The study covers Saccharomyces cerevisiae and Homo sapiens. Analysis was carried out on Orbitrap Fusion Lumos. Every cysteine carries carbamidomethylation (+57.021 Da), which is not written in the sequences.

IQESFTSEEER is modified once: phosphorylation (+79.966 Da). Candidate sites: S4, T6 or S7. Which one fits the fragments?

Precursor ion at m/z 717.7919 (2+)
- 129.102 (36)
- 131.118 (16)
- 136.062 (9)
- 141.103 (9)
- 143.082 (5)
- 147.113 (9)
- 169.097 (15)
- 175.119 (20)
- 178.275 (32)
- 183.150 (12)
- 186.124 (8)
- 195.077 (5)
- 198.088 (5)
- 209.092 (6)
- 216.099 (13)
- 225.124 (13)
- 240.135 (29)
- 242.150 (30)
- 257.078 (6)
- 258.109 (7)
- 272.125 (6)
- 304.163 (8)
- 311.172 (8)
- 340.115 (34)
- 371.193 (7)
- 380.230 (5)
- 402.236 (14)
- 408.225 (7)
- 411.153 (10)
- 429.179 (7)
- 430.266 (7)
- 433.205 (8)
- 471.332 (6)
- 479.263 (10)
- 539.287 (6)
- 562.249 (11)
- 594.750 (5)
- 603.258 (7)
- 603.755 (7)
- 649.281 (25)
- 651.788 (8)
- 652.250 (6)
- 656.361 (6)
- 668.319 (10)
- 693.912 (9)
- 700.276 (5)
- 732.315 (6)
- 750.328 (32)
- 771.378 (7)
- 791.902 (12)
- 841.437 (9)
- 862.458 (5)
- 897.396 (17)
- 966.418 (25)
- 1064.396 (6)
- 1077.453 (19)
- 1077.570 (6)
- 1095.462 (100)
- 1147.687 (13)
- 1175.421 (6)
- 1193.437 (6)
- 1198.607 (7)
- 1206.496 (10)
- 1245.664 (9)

Checked against y6 at 750.328 and y7 at 897.396: S4 fits, no fit for T6. The assignment to S4 agrees with y5 at 649.281, y6 at 750.328 and y7 at 897.396, while the assignment to S7 does not. It sits on S4: IQES[+79.9663]FTSEEER.

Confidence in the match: very high, 98%
Assignments: y9-H3PO4 (1095.462) | y6 (750.328) | b2 (242.150) | y5 (649.281) | y8-H3PO4 (966.418) | y1 (175.119) | y7 (897.396) | b2-NH3 (225.124) | y4 (562.249) | y2 (304.163) | y3 (433.205) | b3 (371.193) | y10-H2O++ (652.250) | y8 (1064.396) | y6-H2O (732.315) | y9 (1193.437) | y9-H2O (1175.421)